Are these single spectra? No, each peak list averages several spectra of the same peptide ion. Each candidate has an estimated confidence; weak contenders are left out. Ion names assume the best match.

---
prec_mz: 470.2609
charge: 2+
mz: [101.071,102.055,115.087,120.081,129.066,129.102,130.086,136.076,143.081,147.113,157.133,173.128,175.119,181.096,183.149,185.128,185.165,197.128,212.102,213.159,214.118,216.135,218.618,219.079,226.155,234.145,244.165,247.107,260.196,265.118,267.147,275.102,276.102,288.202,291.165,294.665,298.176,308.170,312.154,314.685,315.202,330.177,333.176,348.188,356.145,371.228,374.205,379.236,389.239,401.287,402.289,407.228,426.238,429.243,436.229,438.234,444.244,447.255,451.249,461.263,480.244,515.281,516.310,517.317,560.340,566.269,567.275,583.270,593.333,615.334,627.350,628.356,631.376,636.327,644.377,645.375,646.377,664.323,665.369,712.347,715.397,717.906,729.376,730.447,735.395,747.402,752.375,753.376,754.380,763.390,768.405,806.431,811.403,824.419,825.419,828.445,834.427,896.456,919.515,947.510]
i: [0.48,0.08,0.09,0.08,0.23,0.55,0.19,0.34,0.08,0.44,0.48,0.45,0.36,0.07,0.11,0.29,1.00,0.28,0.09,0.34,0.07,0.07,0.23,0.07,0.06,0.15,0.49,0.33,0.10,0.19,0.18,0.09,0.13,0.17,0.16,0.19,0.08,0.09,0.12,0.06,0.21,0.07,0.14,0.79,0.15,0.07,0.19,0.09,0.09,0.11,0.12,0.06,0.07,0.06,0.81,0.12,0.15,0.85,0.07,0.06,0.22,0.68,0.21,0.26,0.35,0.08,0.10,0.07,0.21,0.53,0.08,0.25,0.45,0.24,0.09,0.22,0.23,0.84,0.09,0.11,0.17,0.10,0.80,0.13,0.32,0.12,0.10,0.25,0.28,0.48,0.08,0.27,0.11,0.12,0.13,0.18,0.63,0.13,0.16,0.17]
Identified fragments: y_1 at 147.113, y_2 at 244.165, y_3 at 315.202, y_4 at 444.244, y_5 at 515.281, y_6 2+ at 314.685, y_7 at 715.397, b_3 at 312.154, y_1-H2O at 129.102, y_1-NH3 at 130.086, y_2-H2O at 226.155, y_3-NH3 at 298.176, y_4-H2O at 426.238, b_4-H2O at 407.228, a_2 at 197.128, E immonium at 102.055
Proposed peptide: E[-18.0106]ISLAEAPK
Probability correct: 90%
Modifications: cyclisation to pyroglutamate on E1 | Calculated mass: 938.5073 Da | Matched intensity: 16% | Cleavages seen: 7 of 8 | Residues whose order the peaks leave open: E1-I2

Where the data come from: Sample origin: Escherichia coli. The fragmentation method was HCD.